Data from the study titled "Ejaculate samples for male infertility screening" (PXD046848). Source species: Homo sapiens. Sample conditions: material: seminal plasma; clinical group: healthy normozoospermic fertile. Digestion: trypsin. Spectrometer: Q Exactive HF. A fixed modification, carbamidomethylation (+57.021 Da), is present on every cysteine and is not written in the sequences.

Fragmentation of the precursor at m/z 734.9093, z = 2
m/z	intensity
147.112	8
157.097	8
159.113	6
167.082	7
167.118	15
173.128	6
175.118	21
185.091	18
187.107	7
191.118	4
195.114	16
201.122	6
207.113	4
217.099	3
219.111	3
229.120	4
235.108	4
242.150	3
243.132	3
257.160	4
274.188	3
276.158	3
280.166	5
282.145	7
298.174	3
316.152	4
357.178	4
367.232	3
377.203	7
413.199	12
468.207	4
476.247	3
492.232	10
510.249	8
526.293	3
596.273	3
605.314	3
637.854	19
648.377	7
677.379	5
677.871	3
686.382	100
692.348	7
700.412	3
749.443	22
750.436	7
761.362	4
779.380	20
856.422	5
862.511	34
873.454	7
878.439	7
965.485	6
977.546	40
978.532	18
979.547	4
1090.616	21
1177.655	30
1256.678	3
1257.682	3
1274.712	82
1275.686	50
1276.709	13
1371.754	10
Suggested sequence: PPPSIDLTNFLVR, probability 99%
Modifications: none | Calculated monoisotopic mass: 1467.8086 Da | Mass error: -3.1 ppm | From protein: Fibronectin (FN1, P02751) | Location: 1380-1392 | Neutral mass: 1467.804 Da
Ions assigned:
147.112	8	n/a
157.097	8	int(PS-CO)
159.113	6	n/a
167.082	7	int(PS-H2O)
167.118	15	a2
173.128	6	int(SI-CO)
175.118	21	y1
185.091	18	int(PS)
187.107	7	n/a
191.118	4	n/a
195.114	16	b2
201.122	6	int(SI)
207.113	4	n/a
217.099	3	n/a
219.111	3	n/a
229.120	4	int(ID)
235.108	4	n/a
242.150	3	n/a
243.132	3	n/a
257.160	4	y2-NH3
274.188	3	y2
276.158	3	n/a
280.166	5	int(PSI-H2O)
282.145	7	int(PPS)
298.174	3	int(PSI)
316.152	4	n/a
357.178	4	n/a
367.232	3	n/a
377.203	7	n/a
413.199	12	int(PSID)
468.207	4	n/a
476.247	3	int(LTNF)
492.232	10	n/a
510.249	8	n/a
526.293	3	n/a
596.273	3	n/a
605.314	3	n/a
637.854	19	y11²⁺
648.377	7	y5
677.379	5	y12-H2O²⁺
677.871	3	y12-NH3²⁺
686.382	100	y12²⁺
692.348	7	n/a
700.412	3	n/a
749.443	22	y6
750.436	7	n/a
761.362	4	n/a
779.380	20	n/a
856.422	5	n/a
862.511	34	y7
873.454	7	n/a
878.439	7	n/a
965.485	6	n/a
977.546	40	y8
978.532	18	n/a
979.547	4	n/a
1090.616	21	y9
1177.655	30	y10
1256.678	3	y11-H2O
1257.682	3	y11-NH3
1274.712	82	y11
1275.686	50	n/a
1276.709	13	b12-H2O
1371.754	10	y12